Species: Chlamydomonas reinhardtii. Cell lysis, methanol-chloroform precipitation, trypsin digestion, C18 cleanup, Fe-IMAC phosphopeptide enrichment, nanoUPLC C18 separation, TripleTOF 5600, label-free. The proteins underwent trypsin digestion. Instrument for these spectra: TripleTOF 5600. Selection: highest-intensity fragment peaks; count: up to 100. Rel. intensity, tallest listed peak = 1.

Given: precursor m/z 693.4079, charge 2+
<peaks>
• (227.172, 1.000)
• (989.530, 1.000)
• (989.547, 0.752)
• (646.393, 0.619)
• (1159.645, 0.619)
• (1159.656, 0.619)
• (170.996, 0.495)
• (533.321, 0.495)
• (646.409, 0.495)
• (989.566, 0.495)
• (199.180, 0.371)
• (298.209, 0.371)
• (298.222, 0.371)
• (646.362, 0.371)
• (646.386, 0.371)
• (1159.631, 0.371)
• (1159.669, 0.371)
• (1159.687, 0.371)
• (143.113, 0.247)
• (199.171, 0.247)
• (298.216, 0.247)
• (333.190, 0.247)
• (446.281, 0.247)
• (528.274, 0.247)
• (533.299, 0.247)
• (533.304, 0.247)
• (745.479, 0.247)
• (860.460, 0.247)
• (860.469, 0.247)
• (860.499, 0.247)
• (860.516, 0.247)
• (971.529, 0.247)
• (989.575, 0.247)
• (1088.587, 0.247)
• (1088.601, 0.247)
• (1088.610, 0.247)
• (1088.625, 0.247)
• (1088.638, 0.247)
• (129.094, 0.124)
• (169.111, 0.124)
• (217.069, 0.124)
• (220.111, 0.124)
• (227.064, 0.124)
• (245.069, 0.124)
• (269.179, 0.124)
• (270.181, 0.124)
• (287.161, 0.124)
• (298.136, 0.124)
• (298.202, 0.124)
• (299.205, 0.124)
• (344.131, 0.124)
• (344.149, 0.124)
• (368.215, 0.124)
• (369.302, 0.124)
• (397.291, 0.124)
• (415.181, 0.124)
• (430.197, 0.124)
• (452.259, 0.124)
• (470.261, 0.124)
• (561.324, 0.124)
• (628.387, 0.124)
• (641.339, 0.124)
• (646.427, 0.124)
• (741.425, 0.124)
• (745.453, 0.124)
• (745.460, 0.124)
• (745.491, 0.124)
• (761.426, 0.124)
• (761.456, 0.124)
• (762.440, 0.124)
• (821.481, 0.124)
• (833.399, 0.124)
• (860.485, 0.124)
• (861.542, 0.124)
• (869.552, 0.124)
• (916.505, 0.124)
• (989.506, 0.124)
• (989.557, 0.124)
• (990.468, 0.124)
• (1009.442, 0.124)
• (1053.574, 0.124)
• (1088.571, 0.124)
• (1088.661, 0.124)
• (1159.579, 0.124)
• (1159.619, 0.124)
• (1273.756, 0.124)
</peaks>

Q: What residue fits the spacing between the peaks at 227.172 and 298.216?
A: Taking the difference yields 71.044, in agreement with alanine (A), residue mass 71.037.

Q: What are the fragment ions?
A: y3+ 333.19, y5+ 533.30, y6+ 646.39, y7+ 745.46, y8+ 860.49, y9+ 989.53, y10+ 1088.60, y11+ 1159.63, b2+ 227.17, b3+ 298.22, b6+ 641.34, y6-H2O+ 628.39, y9-H2O+ 971.53, a2+ 199.18, int. AVED 415.18

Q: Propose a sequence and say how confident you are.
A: LLAVEDVLSITGR, probability 0.99

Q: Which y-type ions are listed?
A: y3, y5, y6, y7, y8, y9, y10 and y11.

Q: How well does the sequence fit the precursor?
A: The computed m/z is 693.4036; the error is therefore +6.2 ppm.

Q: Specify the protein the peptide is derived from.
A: Elongation factor Tu, chloroplastic (tufA, P17746), residues 222 to 234.